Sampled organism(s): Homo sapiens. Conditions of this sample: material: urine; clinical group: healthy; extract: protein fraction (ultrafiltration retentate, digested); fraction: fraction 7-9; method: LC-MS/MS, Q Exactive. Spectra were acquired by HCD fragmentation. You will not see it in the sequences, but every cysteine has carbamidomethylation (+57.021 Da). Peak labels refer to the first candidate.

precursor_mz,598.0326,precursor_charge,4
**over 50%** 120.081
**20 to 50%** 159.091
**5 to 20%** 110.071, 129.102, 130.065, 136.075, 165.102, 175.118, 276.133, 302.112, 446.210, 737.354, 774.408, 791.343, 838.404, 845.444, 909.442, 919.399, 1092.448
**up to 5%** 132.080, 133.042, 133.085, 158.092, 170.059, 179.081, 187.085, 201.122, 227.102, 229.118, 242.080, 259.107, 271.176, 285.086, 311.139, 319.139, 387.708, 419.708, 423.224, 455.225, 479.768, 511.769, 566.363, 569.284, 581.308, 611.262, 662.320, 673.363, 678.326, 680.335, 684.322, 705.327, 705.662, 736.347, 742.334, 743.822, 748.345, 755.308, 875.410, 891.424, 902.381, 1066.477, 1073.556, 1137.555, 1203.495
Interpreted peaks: 175.118 -> y1 +R; 680.335 -> y5; 737.354 -> y6 +G; 838.404 -> y7 +T; 419.708 -> y7++; 909.442 -> y8 +A; 455.225 -> y8++; 511.769 -> y9++ +L; 1137.555 -> y10 +D; 569.284 -> y10++; 662.320 -> y11++ +W; 705.327 -> y17+++; 276.133 -> b2 +FQ; 919.399 -> b7; 1066.477 -> b8 +F; 158.092 -> y1-NH3; 673.363 -> y6-CH4SO; 774.408 -> y7-CH4SO; 387.708 -> y7-CH4SO++; 845.444 -> y8-CH4SO; 891.424 -> y8-H2O; 423.224 -> y8-CH4SO++; 479.768 -> y9-CH4SO++; 1073.556 -> y10-CH4SO; 259.107 -> b2-NH3; 902.381 -> b7-NH3; 201.122 -> int DL-CO; 229.118 -> int DL; 302.112 -> int WD; 120.081 -> imm F; 159.091 -> imm W; 705.662 -> y17+++ isotope
Candidate sequences:
1. FQGDREWFWDLATGTM(ox)KER (0.99)
Modified residues: oxidation on M16
Monoisotopic mass: 2388.0957 Da
Error: +2.3 ppm
From protein: Hemopexin (HPX, P02790)
Location: 162-180
Organism: Homo sapiens
Measured neutral mass: 2388.101 Da